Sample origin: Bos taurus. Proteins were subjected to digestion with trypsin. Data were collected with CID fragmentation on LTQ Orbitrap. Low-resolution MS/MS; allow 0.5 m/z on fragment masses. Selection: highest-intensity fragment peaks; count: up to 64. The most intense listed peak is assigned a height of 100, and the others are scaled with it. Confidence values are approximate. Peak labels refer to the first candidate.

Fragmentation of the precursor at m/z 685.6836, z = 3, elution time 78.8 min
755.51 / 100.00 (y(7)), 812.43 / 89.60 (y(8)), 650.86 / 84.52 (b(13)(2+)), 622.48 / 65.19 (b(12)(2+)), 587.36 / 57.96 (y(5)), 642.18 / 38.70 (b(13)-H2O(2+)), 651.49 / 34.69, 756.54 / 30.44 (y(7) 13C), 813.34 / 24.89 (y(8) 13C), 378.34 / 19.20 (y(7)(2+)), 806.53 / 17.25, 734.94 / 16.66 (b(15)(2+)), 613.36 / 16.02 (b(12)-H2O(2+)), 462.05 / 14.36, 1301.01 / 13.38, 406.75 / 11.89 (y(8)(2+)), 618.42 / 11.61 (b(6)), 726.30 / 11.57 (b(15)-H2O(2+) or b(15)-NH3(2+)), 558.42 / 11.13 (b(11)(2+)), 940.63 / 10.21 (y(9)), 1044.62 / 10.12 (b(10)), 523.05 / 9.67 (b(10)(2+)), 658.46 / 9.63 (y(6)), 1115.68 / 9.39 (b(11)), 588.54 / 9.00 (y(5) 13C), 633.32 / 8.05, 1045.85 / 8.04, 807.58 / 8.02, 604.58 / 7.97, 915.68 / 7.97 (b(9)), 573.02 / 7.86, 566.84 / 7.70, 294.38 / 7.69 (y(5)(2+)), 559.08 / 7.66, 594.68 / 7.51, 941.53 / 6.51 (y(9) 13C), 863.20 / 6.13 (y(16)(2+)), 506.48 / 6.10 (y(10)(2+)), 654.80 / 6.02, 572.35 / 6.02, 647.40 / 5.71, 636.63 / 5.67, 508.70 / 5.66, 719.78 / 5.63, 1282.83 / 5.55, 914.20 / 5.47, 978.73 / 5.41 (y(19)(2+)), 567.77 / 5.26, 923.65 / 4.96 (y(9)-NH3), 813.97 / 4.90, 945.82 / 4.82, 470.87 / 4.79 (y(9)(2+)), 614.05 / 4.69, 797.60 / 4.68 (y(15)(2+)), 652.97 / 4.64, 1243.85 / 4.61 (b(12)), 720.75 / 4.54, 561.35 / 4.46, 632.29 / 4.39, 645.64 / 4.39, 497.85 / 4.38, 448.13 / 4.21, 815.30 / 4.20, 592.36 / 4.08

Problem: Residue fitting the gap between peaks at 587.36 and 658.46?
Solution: gap=71.10; residue=alanine (A); residue mass=71.04

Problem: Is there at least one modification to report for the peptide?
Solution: No, nothing to report.

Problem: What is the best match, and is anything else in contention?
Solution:
1. VGSSMRPSLEAQGPAPSVER	very high

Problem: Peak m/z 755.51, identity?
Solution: You are looking at y(7) at m/z 755.51, which corresponds to the last 7 residues (PAPSVER), charge 1+.